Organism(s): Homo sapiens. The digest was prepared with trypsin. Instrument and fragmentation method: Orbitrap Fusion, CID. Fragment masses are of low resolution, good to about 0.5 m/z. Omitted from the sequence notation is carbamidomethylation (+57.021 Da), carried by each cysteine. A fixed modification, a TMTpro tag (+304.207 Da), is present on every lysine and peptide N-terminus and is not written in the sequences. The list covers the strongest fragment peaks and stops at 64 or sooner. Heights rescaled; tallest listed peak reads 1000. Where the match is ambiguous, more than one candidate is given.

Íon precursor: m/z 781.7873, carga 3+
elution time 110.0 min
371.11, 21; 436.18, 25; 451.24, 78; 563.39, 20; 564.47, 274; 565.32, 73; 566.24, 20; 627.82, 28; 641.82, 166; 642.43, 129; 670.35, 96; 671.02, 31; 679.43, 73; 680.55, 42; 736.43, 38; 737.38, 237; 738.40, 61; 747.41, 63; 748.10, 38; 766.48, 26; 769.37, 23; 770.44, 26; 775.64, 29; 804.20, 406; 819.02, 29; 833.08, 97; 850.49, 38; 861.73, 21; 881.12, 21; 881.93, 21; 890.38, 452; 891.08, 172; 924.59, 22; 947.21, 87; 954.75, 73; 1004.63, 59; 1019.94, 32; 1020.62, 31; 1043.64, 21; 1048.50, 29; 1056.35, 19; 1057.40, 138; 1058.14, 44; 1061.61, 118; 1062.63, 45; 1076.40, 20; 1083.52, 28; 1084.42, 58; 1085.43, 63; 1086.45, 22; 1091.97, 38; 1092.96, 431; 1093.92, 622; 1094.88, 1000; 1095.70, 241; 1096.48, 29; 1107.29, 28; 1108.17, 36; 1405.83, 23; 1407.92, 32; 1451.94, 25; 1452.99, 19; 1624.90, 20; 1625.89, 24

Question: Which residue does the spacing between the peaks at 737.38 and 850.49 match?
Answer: The gap comes to 113.11. The residue that fits is leucine or isoleucine (L/I), residue mass 113.08.

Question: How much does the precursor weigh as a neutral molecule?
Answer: The expression (m/z − 1.00728) × 3 evaluates to 2342.340 Da.

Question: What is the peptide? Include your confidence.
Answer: MEGDLKGPEVDIK
Estimated probability: 99%

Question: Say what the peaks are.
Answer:
m/z 436.18: b1
m/z 451.24: y1
m/z 564.47: y2
m/z 565.32: b2
m/z 566.24: b2 iso1
m/z 641.82: b6++
m/z 670.35: b7++
m/z 679.43: y3
m/z 680.55: y3 iso1
m/z 737.38: b4
m/z 738.40: b4 iso1
m/z 747.41: y8++
m/z 804.20: y9++
m/z 833.08: b10++
m/z 850.49: b5
m/z 861.73: y10++
m/z 890.38: y11++ or b11++
m/z 947.21: b12++
m/z 954.75: y12++
m/z 1004.63: y6
m/z 1043.64: y7-H2O
m/z 1061.61: y7
m/z 1062.63: y7 iso1

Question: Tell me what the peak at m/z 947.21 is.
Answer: m/z 947.21 represents b12++, namely the first 12 residues (MEGDLKGPEVDI), charge 2+.

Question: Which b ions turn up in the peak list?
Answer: b1, b2, b4, b5, b6, b7, b10 and b12.

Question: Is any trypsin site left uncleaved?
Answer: After K6; 1 in total.